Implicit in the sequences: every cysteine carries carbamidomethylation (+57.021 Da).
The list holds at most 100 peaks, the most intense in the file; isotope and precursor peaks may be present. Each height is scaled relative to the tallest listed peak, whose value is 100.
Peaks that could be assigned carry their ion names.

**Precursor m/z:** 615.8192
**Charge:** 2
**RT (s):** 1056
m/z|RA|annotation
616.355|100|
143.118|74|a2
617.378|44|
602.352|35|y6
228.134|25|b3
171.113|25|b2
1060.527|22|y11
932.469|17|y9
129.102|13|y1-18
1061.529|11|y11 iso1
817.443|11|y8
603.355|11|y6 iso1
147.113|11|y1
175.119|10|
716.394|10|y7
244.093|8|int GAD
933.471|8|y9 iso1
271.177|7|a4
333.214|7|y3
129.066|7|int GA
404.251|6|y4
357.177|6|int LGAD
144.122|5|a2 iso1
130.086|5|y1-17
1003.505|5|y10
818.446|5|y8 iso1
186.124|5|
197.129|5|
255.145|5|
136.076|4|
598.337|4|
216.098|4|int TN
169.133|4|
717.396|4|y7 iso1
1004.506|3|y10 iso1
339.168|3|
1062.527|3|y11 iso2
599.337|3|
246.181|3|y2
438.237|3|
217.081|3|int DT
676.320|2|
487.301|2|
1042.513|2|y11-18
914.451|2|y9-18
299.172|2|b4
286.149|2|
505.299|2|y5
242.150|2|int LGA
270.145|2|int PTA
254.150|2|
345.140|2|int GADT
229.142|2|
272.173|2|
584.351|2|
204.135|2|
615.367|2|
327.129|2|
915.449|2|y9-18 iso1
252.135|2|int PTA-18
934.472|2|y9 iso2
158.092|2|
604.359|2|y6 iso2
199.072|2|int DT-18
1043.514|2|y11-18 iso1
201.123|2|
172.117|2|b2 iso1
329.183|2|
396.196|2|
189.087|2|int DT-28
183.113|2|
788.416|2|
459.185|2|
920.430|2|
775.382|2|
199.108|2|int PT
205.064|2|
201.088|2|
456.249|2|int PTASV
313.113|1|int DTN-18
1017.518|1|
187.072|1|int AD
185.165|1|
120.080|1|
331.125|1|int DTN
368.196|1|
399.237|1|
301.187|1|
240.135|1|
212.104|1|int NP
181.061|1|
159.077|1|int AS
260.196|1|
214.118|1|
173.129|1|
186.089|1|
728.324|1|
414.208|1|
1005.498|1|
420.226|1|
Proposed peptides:
#1 GLGADTNPTASVK (prob. 99%)
Modifications: none; Chemical formula: C51H87N15O20; Calculated monoisotopic mass: 1229.6252 Da; Precursor error: -1.1 ppm; Share of listed intensity explained: 61%; Protein: Hexokinase-2 (HK2, A0A8V0ZAR2); Organism: Gallus gallus; Neutral mass: 1229.624 Da; Order not fixed by the main ion series: G1-L2

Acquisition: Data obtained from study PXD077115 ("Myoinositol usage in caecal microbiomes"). The sample derives from Gallus gallus. The sample: material: enrichment culture cell pellet from caecal digesta; treatment: 13C-labelled myo-inositol, 1 mM; dose: 1 mM; time: 8 hour incubation; medium: anaerobic minimal medium, 39 °C. Cleavage enzyme: trypsin. Acquired on Q Exactive HF with HCD.